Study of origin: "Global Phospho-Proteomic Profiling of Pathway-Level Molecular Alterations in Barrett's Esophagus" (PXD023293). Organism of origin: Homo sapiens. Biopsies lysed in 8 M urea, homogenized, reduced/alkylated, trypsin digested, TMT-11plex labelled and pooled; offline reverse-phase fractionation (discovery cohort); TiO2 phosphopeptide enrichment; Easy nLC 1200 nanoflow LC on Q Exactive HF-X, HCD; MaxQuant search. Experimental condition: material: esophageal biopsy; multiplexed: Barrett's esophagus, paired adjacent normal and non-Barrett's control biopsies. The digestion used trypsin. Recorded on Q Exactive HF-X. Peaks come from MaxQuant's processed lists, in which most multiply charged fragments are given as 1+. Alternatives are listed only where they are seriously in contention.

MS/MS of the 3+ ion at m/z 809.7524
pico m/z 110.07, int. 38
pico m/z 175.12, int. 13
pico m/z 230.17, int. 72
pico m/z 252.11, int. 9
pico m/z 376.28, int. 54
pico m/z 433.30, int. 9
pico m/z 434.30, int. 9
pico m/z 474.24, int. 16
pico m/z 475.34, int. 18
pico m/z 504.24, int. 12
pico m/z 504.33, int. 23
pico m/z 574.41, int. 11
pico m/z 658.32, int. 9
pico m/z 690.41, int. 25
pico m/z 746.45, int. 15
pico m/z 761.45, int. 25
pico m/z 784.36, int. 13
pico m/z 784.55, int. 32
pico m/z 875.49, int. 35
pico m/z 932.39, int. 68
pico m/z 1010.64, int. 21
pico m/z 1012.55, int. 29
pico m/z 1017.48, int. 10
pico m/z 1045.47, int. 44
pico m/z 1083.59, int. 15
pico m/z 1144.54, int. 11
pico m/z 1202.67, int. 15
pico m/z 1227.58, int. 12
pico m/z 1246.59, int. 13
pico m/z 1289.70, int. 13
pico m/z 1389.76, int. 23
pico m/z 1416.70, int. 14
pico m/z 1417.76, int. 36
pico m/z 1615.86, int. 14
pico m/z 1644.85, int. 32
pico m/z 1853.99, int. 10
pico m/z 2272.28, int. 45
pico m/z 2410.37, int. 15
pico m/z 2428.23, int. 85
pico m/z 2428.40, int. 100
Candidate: [TMT6plex]-C[Carbamidomethyl]GGPGC[Carbamidomethyl]GGLVTVAHNAWQK[TMT6plex] (99%)
Mods: a TMT 6/10/11-plex tag on the N-terminus, carbamidomethylation on C1, carbamidomethylation on C6 and a TMT 6/10/11-plex tag on K19; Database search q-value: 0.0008; Organism: Homo sapiens; Residues the ladder does not order: C1-G3, P4-G5, C6-G8, T11-V12
Ion assignments: [(376.28, "y1"), (504.33, "y2"), (690.41, "y3"), (761.45, "y4"), (875.49, "y5"), (1012.55, "y6"), (1083.59, "y7"), (504.24, "b3"), (658.32, "b5"), (932.39, "b8"), (1045.47, "b9"), (1144.54, "b10"), (1227.58, "b11-H2O"), (1017.48, "b18-H2O^2"), (110.07, "immonium H"), (230.17, "whole tag")]